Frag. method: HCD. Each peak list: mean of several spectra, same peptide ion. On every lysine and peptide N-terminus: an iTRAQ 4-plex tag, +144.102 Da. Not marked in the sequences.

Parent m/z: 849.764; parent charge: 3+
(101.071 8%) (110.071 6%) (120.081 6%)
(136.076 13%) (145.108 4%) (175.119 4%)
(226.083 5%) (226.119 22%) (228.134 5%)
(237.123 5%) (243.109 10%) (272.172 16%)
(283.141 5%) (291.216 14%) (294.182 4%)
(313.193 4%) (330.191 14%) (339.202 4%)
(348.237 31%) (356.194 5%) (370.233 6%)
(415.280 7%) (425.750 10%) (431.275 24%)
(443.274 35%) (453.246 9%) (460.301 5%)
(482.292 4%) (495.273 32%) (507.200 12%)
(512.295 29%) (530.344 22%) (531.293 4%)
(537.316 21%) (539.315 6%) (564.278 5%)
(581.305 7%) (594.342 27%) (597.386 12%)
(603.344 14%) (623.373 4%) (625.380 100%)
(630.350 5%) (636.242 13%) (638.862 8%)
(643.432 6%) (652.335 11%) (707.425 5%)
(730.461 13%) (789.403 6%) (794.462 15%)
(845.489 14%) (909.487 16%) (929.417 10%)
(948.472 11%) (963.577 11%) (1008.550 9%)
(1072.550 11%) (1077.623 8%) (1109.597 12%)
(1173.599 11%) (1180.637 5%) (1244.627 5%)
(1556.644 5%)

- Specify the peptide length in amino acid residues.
  20 residues.

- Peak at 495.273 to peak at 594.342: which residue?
  The residue matching the gap of 99.069 is valine (V), residue mass 99.068.

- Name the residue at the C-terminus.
  Lysine [K].

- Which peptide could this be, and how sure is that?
  NAIS[Phospho]LPQLNQATYDSLVM[Oxidation]GK
How sure: secure

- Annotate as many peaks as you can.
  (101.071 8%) [immonium Q] (110.071 6%) [n/a] (120.081 6%) [n/a]
(136.076 13%) [immonium Y] (145.108 4%) [tag ion] (175.119 4%) [n/a]
(226.083 5%) [n/a] (226.119 22%) [internal PQ] (228.134 5%) [internal LN]
(237.123 5%) [n/a] (243.109 10%) [internal NQ] (272.172 16%) [n/a]
(283.141 5%) [n/a] (291.216 14%) [y1] (294.182 4%) [n/a]
(313.193 4%) [n/a] (330.191 14%) [b2] (339.202 4%) [internal LPQ]
(348.237 31%) [y2] (356.194 5%) [internal QLN] (370.233 6%) [n/a]
(415.280 7%) [a3] (425.750 10%) [n/a] (431.275 24%) [y3-CH4SO]
(443.274 35%) [b3] (453.246 9%) [internal PQLN] (460.301 5%) [n/a]
(482.292 4%) [n/a] (495.273 32%) [y3] (507.200 12%) [n/a]
(512.295 29%) [b4-H3PO4] (530.344 22%) [y4-CH4SO] (531.293 4%) [n/a]
(537.316 21%) [n/a] (539.315 6%) [n/a] (564.278 5%) [n/a]
(581.305 7%) [internal PQLNQ] (594.342 27%) [y4] (597.386 12%) [n/a]
(603.344 14%) [n/a] (623.373 4%) [n/a] (625.380 100%) [b5-H3PO4]
(630.350 5%) [n/a] (636.242 13%) [n/a] (638.862 8%) [n/a]
(643.432 6%) [y5-CH4SO] (652.335 11%) [internal PQLNQA] (707.425 5%) [y5]
(730.461 13%) [y6-CH4SO] (789.403 6%) [n/a] (794.462 15%) [y6]
(845.489 14%) [y7-CH4SO] (909.487 16%) [y7] (929.417 10%) [n/a]
(948.472 11%) [b7] (963.577 11%) [b8-H3PO4] (1008.550 9%) [y8-CH4SO]
(1072.550 11%) [y8] (1077.623 8%) [b9-H3PO4] (1109.597 12%) [y9-CH4SO]
(1173.599 11%) [y9] (1180.637 5%) [y10-CH4SO] (1244.627 5%) [y10]
(1556.644 5%) [n/a]

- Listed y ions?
  y1, y2, y3, y4, y5, y6, y7, y8, y9 and y10.

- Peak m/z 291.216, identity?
  m/z 291.216, ion y1, the last residue (K), charge 1+.